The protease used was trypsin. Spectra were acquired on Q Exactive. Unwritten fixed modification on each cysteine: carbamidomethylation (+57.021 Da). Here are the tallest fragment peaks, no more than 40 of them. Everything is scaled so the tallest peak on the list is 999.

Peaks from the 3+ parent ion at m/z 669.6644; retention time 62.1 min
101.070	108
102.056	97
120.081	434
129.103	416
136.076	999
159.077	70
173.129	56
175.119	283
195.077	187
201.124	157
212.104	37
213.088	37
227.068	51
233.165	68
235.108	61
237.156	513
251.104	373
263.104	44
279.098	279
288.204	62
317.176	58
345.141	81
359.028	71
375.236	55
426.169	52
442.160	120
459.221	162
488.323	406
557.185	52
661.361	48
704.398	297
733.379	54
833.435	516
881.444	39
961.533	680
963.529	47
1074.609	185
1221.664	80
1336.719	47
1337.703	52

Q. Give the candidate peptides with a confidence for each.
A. TQDYYDFIKETDISLR
Confidence: 99%

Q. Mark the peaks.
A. 175.119 is y1 | 288.204 is y2 | 375.236 is y3 | 488.323 is y4 | 704.398 is y6 | 833.435 is y7 | 961.533 is y8 | 1074.609 is y9 | 1221.664 is y10 | 1336.719 is y11 | 345.141 is b3 | 212.104 is b2-H2O | 213.088 is b2-NH3 | 173.129 is internal IS-CO | 201.124 is internal IS | 235.108 is internal DF-CO | 251.104 is internal DY-CO | 263.104 is internal DF | 279.098 is internal DY | 426.169 is internal YDF | 442.160 is internal DYY | 557.185 is internal DYYD | 101.070 is immonium Q | 102.056 is immonium E | 120.081 is immonium F | 136.076 is immonium Y

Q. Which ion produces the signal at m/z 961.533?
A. The peak at m/z 961.533 is y8: the last 8 residues (KETDISLR), charge 1+.

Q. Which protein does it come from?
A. Uncharacterized protein (HMPREF9195_00637, A0AA87NS27, Treponema medium), residues 126 to 141.